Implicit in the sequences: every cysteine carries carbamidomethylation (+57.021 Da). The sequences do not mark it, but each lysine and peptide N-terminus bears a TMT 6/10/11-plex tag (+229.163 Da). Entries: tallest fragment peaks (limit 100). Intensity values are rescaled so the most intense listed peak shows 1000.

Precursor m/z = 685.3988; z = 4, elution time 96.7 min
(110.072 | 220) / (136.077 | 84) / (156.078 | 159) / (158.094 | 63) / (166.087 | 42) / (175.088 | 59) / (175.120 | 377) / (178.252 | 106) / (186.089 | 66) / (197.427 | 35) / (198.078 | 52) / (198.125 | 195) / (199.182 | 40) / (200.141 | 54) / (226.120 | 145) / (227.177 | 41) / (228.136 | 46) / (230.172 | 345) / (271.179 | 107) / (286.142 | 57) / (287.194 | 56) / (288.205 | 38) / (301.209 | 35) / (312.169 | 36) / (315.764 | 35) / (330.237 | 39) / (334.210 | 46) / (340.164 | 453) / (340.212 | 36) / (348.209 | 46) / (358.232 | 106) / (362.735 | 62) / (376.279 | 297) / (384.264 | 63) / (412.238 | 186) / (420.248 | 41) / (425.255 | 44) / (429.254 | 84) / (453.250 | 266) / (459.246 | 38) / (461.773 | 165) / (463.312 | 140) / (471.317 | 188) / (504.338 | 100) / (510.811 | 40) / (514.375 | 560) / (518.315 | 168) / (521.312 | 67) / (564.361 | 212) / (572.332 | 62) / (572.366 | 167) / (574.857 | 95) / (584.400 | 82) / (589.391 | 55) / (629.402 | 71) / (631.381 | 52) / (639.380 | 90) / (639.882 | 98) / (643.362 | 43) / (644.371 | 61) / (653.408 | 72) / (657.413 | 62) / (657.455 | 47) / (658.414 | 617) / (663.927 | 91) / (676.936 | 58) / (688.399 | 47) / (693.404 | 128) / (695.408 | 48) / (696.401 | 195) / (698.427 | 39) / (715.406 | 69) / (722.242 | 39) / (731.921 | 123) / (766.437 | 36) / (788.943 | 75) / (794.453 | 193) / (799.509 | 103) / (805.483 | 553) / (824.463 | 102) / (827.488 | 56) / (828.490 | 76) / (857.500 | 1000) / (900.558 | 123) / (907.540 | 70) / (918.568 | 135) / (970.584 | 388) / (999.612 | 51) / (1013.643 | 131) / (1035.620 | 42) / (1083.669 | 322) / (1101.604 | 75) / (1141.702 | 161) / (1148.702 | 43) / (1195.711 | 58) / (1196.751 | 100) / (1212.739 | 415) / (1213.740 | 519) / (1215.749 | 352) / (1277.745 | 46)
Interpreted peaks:
376.279 → y1 +K
463.312 → y2 +S
564.361 → y3 +T
693.404 → y4 +E
794.453 → y5 +T
907.540 → y6 +L
510.811 → y7²⁺ +L
471.317 → b2 +LQ
695.408 → b4 +AH(+15.99)
348.209 → b4²⁺
412.238 → b5²⁺ +Q
461.773 → b6²⁺ +V
1035.620 → b7 +L
518.315 → b7²⁺
1148.702 → b8 +L
574.857 → b8²⁺
1277.745 → b9 +E
639.380 → b9²⁺
696.401 → b10²⁺ +N
731.921 → b11²⁺ +A
788.943 → b12²⁺ +N
824.463 → b13²⁺ +A
110.072 → imm. H
230.172 → intact tag
639.882 → b9²⁺ iso1
Top candidate: LQAH(+15.99)QVLLENANAALLTETSK
ID confidence: 0.75

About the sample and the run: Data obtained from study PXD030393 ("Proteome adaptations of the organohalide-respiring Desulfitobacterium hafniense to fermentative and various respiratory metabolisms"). Sample origin: Desulfitobacterium hafniense DCB-2. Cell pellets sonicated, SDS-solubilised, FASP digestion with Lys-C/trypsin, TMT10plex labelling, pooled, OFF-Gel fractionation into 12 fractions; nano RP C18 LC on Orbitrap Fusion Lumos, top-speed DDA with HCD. Conditions of this sample: strain: DCB-2; material: cells; extract: OFF-Gel peptide fraction; fraction: 05. The digest was prepared with trypsin. Precursors were fragmented using HCD; instrument: Orbitrap Fusion Lumos.